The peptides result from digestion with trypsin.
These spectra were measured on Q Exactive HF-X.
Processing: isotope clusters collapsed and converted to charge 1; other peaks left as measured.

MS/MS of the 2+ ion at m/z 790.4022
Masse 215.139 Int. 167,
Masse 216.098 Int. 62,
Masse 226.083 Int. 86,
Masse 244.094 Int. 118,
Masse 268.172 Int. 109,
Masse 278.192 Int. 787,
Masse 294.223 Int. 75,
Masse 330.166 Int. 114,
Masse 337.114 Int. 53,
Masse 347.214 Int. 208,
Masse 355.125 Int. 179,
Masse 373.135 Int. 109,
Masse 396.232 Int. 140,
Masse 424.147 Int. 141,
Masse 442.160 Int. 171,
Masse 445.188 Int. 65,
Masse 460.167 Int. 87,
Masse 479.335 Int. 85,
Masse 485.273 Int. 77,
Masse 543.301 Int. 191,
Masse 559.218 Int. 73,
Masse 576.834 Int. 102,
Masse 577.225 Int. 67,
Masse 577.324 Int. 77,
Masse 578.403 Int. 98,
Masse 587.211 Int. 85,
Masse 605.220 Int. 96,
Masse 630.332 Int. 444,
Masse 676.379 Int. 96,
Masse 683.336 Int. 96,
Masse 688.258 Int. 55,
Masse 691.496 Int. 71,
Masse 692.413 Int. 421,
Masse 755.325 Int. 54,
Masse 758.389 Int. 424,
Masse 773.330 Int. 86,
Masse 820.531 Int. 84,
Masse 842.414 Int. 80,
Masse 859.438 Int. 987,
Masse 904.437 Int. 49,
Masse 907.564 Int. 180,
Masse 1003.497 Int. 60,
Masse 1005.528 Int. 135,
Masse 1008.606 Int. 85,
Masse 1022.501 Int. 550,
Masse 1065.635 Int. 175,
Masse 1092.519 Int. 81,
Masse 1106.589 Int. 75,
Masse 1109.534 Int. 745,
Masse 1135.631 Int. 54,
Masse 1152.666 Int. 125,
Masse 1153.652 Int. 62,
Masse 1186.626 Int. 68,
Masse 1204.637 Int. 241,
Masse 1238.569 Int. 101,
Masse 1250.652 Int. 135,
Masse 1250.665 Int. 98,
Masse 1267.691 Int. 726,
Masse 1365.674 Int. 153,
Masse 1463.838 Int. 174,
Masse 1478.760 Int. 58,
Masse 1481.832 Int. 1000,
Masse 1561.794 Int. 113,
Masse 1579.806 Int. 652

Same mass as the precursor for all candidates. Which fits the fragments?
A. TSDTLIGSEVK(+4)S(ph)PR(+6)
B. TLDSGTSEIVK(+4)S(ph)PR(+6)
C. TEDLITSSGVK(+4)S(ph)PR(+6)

Answer B: TLDSGTSEIVK(+4)S(ph)PR(+6). Matched b and y fragment ions: 7 for A, 14 for B and 7 for C.

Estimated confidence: 0.99
Interpreted peaks: 215.139 b2, 278.192 y2, 330.166 b3, 347.214 y3-H3PO4, 445.188 y3, 479.335 y4-H3PO4, 576.834 y11-H3PO4^2, 578.403 y5-H3PO4, 676.379 y5, 683.336 y12^2, 691.496 y6-H3PO4, 773.330 b8-H2O, 820.531 y7-H3PO4, 904.437 b9, 907.564 y8-H3PO4, 1003.497 b10, 1005.528 y8, 1008.606 y9-H3PO4, 1065.635 y10-H3PO4, 1106.589 y9, 1135.631 b11, 1152.666 y11-H3PO4, 1204.637 b12-H3PO4, 1250.652 y11, 1267.691 y12-H3PO4, 1365.674 y12, 1478.760 y13, 1579.806 precursor